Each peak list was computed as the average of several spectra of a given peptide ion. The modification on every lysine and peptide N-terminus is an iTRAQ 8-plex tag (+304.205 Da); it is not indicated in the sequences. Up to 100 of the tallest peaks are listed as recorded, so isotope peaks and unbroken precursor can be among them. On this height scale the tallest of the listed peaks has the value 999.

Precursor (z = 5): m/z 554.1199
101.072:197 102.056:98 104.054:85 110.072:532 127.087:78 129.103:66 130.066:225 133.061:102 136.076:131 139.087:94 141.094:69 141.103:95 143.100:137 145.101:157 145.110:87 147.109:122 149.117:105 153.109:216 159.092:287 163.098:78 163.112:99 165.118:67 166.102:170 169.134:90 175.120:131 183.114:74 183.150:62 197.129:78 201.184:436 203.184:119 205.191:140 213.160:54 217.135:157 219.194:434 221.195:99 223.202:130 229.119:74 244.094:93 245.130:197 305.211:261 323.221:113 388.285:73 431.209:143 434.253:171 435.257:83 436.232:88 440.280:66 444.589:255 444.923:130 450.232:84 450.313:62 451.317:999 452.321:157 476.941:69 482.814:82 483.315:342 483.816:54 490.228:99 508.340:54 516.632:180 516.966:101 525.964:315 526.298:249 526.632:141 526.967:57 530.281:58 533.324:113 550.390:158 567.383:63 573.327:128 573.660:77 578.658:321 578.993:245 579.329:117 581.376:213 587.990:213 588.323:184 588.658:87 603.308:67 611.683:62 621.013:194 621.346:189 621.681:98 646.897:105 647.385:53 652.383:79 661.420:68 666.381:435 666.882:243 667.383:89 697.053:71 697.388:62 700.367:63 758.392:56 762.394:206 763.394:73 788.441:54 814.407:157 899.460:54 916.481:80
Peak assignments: 451.317 is y1+; 550.390 is y2+; 434.253 is b1+; 533.324 is b2+; 762.394 is b4+; 899.460 is b5+; 450.232 is b5++; 666.381 is b6++; 444.589 is b6+++; 476.941 is b7+++; 788.441 is b8++; 525.964 is b8+++; 587.990 is b9+++; 621.013 is b10+++; 697.053 is b12+++; 661.420 is y3-NH3+; 431.209 is internal PFW; 530.281 is internal PFWV; 758.392 is internal PFWVID; 101.072 is Q immonium; 102.056 is E immonium; 110.072 is H immonium; 159.092 is W immonium; 305.211 is cleaved tag; 435.257 is b1+ isotope; 444.923 is b6+++ isotope; 452.321 is y1+ isotope; 526.298 is b8+++ isotope; 526.632 is b8+++ 2nd isotope; 526.967 is b8+++ 3rd isotope; 588.323 is b9+++ isotope; 588.658 is b9+++ 2nd isotope; 621.346 is b10+++ isotope; 621.681 is b10+++ 2nd isotope; 666.882 is b6++ isotope; 667.383 is b6++ 2nd isotope; 697.388 is b12+++ isotope; 763.394 is b4+ isotope
Hits:
1. EVNDHKPFWVIDQVK (99%)
PTMs: only the fixed ones
Formula: C107[13C]21H200N31[15N]3O33
Monoisotopic mass: 2765.5633 Da
Bonds covered: 12 of 14
Organism: Escherichia coli

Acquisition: In terms of species, the sample is from Escherichia coli. Fragmentation by HCD.